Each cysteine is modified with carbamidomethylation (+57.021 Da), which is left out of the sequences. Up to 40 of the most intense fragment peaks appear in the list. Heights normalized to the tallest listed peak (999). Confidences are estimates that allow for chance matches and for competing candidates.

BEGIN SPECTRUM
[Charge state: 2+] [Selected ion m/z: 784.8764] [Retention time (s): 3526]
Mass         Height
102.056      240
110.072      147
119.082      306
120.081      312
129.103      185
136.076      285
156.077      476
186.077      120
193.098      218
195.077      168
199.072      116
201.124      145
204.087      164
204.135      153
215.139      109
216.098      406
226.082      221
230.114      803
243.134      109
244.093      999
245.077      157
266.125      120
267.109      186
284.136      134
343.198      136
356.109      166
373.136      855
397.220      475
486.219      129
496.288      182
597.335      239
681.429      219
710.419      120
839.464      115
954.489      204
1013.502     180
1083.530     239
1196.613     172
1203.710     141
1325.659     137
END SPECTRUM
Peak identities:
mz,ion
156.077,y1
284.136,y2
397.220,y3
496.288,y4
597.335,y5
710.419,y6
839.464,y7
954.489,y8
1083.530,y9
1196.613,y10
1325.659,y11
244.093,b2
373.136,b3
486.219,b4
266.125,y2-H2O
267.109,y2-NH3
226.082,b2-H2O
356.109,b3-NH3
216.098,a2
201.124,internal-TV
215.139,internal-LT
243.134,internal-EL
245.077,internal-ED
102.056,imm(E)
110.072,imm(H)
Suggested sequence: NEELEDELTVLQH
Reliability: 99%
Runners-up: n/a
Mods: none
Formula: C66H105N17O27
Share of listed intensity explained: 65%
Bond coverage: 11 of 12
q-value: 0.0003
Source protein: Major antigen-like (LOC116302485, A0A6P8ILG1)
Location: 2625-2637
Cleavage: one end was not made by the enzyme
Stretches of unproven order: N1-E2

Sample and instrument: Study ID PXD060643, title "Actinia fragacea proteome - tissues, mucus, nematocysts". Species: Actinia fragacea. Experimental condition: extract: SDT buffer protein extract, trypsin digest. The enzyme used for digestion was trypsin. Acquisition: HCD on Q Exactive HF.